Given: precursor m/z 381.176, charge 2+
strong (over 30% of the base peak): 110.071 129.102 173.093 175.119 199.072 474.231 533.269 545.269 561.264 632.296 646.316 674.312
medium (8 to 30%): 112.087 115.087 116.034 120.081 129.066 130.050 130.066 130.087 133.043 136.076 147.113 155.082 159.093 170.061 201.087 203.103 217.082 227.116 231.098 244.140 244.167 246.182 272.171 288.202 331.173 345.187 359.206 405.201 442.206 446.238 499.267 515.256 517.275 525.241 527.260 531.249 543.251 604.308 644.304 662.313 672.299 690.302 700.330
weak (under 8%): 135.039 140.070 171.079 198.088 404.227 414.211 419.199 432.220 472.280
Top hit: DTSTGH[+15.9949]K
Probability: 0.35
Alternatives: none in contention
Peak labels:
mz,ion
147.113,y1
545.269,y5
646.316,y6
217.082,b2
129.102,y1-H2O
130.087,y1-NH3
527.260,y5-H2O
199.072,b2-H2O
110.071,H immonium

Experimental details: The biological material was derived from Homo sapiens. Experimental condition: material: integrin adhesion complexes from keratinocytes; time: 72 h culture; extract: DTBP-crosslinked integrin adhesion complex isolation, in-gel trypsin digestion. enzyme=trypsin. The data come from Q Exactive HF.